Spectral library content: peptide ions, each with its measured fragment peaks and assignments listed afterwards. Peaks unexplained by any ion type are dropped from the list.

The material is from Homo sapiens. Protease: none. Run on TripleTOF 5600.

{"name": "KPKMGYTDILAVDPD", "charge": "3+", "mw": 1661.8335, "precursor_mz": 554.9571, "masses": [136.0750,213.0820,217.0800,226.1540,231.0950,286.1380,328.1150,346.1230,705.3740,921.4440,1006.5350,1016.5140,1034.5420,1147.6110,1317.7321,1432.7480,1662.8440], "heights": [3,5,3,6,100,3,3,16,4,20,4,5,15,4,19,77,9], "label": ["immonium Y","y2-H2O","internal TD","b2","y2","internal AVD","y3-H2O","y3","b6","b8","a9","b9-H2O","b9","b10","b12","b13","parent"]}
Confidence: 99%

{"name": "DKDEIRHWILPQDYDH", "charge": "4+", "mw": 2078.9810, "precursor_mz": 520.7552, "masses": [110.0700,136.0730,156.0760,159.0900,226.1210,253.0900,271.1010,341.1430,398.5390,434.1650,504.2040,549.1980,619.2380,653.8360,660.2200,677.2560,756.2990,757.2780,757.3810,757.3910,774.3030,887.3930,894.4450,1052.5229,1080.5050,1193.5909,1278.6851,1306.6949,2079.9819], "heights": [23,6,18,24,18,9,11,16,11,9,6,28,14,14,9,8,6,9,8,6,35,9,23,38,43,90,9,100,94], "label": ["immonium H","immonium Y","y1","immonium W","b2-H2O","y2-H2O","y2","b3-H2O","b9+++","y3","internal PQDY","y4","internal PQDYD","b10++","y5-NH3","y5","y6-H2O","y6-NH3","b6","b12-H2O++","y6","y7","b7","a8","b8","b9","a10","b10","parent"]}
Confidence: 99%

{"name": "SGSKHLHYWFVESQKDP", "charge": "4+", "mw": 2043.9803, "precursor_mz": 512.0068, "masses": [116.0710,120.0800,136.0740,216.0980,231.0950,244.1290,251.1500,301.1250,344.1890,359.1890,459.2230,479.2330,487.2450,574.2810,685.3120,703.3310,747.3930,882.4610,910.4450,1096.5380,1215.6169,1243.5740,1342.6700,1471.7230], "heights": [7,9,4,5,3,6,3,3,4,10,17,4,3,22,7,18,5,6,9,19,11,100,39,10], "label": ["y1","immonium F","immonium Y","internal SQ","y2","y4++","internal HL","internal HY","internal SQK","y3","internal SQKD","y11+++","y4","y5","y6-H2O","y6","b7","a8","b8","b9","a10","b10","b11","b12"]}
Confidence: 99%